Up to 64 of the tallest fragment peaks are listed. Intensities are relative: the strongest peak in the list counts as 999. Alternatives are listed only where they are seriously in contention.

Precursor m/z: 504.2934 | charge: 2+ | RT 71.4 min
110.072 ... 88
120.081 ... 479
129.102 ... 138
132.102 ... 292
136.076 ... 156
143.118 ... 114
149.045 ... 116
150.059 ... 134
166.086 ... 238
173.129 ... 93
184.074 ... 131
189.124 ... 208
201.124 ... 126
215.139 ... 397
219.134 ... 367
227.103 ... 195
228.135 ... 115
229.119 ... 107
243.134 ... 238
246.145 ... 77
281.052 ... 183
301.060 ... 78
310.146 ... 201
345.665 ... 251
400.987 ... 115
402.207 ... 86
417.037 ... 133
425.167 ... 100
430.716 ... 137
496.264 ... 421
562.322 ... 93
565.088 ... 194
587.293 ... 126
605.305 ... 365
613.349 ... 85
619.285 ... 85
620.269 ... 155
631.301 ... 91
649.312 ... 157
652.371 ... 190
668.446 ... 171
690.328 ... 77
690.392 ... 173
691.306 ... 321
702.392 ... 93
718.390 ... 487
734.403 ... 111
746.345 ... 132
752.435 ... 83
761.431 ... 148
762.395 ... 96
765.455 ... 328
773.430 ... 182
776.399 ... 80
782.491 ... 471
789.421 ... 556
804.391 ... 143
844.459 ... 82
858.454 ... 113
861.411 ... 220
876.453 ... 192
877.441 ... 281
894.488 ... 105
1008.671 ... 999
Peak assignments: [(132.102, "y1"), (652.371, "y5"), (765.455, "y6"), (894.488, "y7"), (243.134, "b2"), (215.139, "a2"), (136.076, "immonium Y")]
Top hit: LEIYQTKL, very likely
Chemical formula: C47H78N10O14
Theoretical neutral mass: 1006.5699 Da
Mass error: +2.3 ppm
Observed mass: 1006.572 Da
Residues whose order the peaks leave open: Y4-K7

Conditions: Sample origin: Homo sapiens. Sample preparation did not include digestion with a protease. MS instrument: Orbitrap Ascend.